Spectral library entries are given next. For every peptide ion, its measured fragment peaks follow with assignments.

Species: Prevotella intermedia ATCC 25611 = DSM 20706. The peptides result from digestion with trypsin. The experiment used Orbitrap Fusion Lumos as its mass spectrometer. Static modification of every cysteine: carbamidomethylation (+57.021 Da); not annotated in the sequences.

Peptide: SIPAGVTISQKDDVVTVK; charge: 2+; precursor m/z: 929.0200
1656.924 | 9% = y16
1488.827 | 13% = y14
1332.737 | 39% = y12
1310.697 | 10%
1293.660 | 7%
1231.688 | 20% = y11
1211.629 | 14%
1171.602 | 15%
1168.621 | 8%
1164.603 | 6%
1118.605 | 42% = y10
1112.555 | 14%
1107.597 | 7%
1051.530 | 9%
1043.534 | 8%
1031.576 | 8% = y9
997.527 | 8%
911.424 | 7%
903.514 | 15% = y8
897.478 | 12%
896.951 | 6%
887.459 | 10%
885.460 | 6%
882.499 | 7%
845.420 | 7%
828.962 | 100% = y16++
820.457 | 7%
809.403 | 6%
780.440 | 7% = y15++
775.416 | 10% = y7
772.384 | 6%
744.917 | 9% = y14++
697.369 | 7% = b14-H2O++
667.380 | 7%
666.869 | 11% = y12++
641.339 | 6%
608.340 | 9% = b7-H2O
557.291 | 12%
545.366 | 13% = y5
539.319 | 11% = internal PAGVTI
521.309 | 12%
454.060 | 8%
426.235 | 22% = b5
408.224 | 20% = b5-H2O
398.238 | 9% = a5
386.202 | 7%
373.208 | 6%
347.229 | 21% = y3
325.187 | 32% = internal PAGV
313.150 | 8%
298.175 | 7% = b3
297.192 | 42%
246.181 | 21% = y2
243.145 | 7%
230.112 | 6%
226.118 | 34% = internal PAG
201.123 | 16% = b2
178.244 | 16%
175.118 | 8%
173.128 | 35% = a2
169.097 | 16% = internal PA
147.112 | 35% = y1
130.086 | 9% = y1-NH3
129.102 | 27% = y1-H2O
Assignment confidence: confident, 99%

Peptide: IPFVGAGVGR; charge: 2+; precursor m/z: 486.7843
950.146 | 4%
940.586 | 4%
877.676 | 3%
859.478 | 30% = y9
857.415 | 8%
762.426 | 81% = y8
742.388 | 4%
654.326 | 3%
615.357 | 100% = y7
516.289 | 96% = y6
459.269 | 10% = y5
430.243 | 55% = y9++
388.231 | 9% = y4
385.909 | 3%
358.213 | 8% = b3
344.197 | 17% = internal PFV
268.794 | 3%
245.128 | 62% = internal PF
232.139 | 3% = y2
219.149 | 8%
217.133 | 52% = internal PF-CO
215.112 | 3% = y2-NH3
211.144 | 17% = b2
205.412 | 3%
183.149 | 16% = a2
178.245 | 8%
175.119 | 11% = y1
163.244 | 3%
147.112 | 4%
142.753 | 3%
136.076 | 8%
130.086 | 4%
129.102 | 5%
128.701 | 3%
121.433 | 3%
120.080 | 17% = imm. F
112.642 | 3%
112.087 | 3% = imm. R-NH3
86.096 | 46% = imm. L/I
Assignment confidence: confident, 99%

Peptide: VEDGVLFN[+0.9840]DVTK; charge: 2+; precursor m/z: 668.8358
1167.447 | 17%
1145.992 | 14%
1108.549 | 45% = y10
1107.557 | 29%
1014.205 | 16%
994.495 | 17%
992.469 | 23%
873.222 | 14%
837.436 | 71% = y7
817.354 | 34%
774.970 | 16%
724.351 | 69% = y6
723.366 | 29%
656.170 | 17%
605.421 | 13%
600.024 | 14%
578.177 | 13%
577.281 | 36% = y5
509.795 | 15%
502.650 | 19%
472.240 | 16%
462.255 | 42% = y4
460.990 | 16%
454.230 | 16%
430.302 | 14%
413.161 | 13%
401.167 | 36% = b4
385.670 | 16%
373.173 | 15% = a4
355.161 | 21%
347.227 | 25% = y3
344.145 | 24% = b3
326.134 | 15% = b3-H2O
317.217 | 24%
316.150 | 12% = a3
283.165 | 16%
276.708 | 13%
272.123 | 32% = internal DGV
248.160 | 21% = y2
235.985 | 11%
231.061 | 34% = internal N[+0.9840]D
229.118 | 43% = b2
204.134 | 51%
203.066 | 19% = internal N[+0.9840]D-CO
201.123 | 100% = a2
190.840 | 13%
185.055 | 25%
169.407 | 11%
155.439 | 13%
147.112 | 21% = y1
136.075 | 15%
132.378 | 9%
129.102 | 25% = y1-H2O
126.723 | 10%
122.264 | 10%
112.358 | 9%
103.478 | 7%
101.257 | 8%
98.012 | 9%
89.615 | 7%
Assignment confidence: confident, 99%